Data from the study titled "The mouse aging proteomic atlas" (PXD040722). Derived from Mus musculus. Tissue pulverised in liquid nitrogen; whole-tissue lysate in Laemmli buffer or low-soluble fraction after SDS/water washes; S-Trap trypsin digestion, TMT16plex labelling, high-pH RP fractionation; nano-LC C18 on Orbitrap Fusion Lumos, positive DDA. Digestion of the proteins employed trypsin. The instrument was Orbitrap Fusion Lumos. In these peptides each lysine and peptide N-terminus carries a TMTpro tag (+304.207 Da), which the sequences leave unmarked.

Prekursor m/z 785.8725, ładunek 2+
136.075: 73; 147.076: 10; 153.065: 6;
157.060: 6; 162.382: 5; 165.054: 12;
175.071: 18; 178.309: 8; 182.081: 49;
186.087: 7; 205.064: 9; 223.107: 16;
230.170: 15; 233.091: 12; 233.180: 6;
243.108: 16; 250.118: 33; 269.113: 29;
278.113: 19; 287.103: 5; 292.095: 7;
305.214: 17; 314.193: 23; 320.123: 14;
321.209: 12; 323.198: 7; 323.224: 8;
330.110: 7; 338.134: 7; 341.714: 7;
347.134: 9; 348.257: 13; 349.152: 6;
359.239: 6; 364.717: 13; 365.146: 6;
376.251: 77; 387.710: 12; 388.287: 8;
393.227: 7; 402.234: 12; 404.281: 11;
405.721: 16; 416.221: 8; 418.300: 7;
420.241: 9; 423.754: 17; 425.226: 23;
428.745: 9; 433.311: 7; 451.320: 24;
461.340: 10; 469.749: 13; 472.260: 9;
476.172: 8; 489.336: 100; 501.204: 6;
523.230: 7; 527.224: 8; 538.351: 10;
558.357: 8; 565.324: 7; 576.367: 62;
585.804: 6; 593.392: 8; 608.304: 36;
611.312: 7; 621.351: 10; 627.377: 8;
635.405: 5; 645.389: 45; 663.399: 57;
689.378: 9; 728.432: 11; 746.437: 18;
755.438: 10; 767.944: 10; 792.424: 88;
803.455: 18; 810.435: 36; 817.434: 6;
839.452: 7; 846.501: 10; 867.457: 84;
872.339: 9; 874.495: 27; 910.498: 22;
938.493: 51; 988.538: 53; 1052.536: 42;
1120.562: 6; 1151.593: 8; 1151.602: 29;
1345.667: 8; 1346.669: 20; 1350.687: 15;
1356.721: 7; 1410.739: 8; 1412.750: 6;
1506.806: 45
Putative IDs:
* ALSSM(ox)GANYSSY (0.99)
Formula: C61[13C]7H104N14[15N]2O24S | Monoisotopic mass: 1569.7306 Da | Matched intensity: 63% | Cleavages seen: 10 of 11 | Precursor neutral mass: 1569.730 Da | Cleavage: one end was not made by the enzyme
Fragment ions: 136.075 imm. Y; 147.076 int(SS-CO); 157.060 int(SS-H2O); 175.071 int(SS); 182.081 y1; 186.087 int(AN); 205.064 int(M(ox)G); 243.108 int(GAN); 250.118 int(NY-CO); 269.113 y2; 278.113 int(NY); 292.095 int(SM(ox)G); 305.214 tag ion; 338.134 y3-H2O; 347.134 int(NYS-H2O); 348.257 a1; 349.152 int(ANY); 365.146 int(NYS); 376.251 b1; 461.340 a2; 489.336 b2; 558.357 b3-H2O; 576.367 b3; 635.405 a4; 645.389 b4-H2O; 663.399 b4; 746.437 b5-CH4SO; 792.424 b5-H2O; 803.455 b6-CH4SO; 810.435 b5; 867.457 b6; 874.495 b7-CH4SO; 910.498 a7; 938.493 b7; 988.538 b8-CH4SO; 1052.536 b8; 1151.602 b9-CH4SO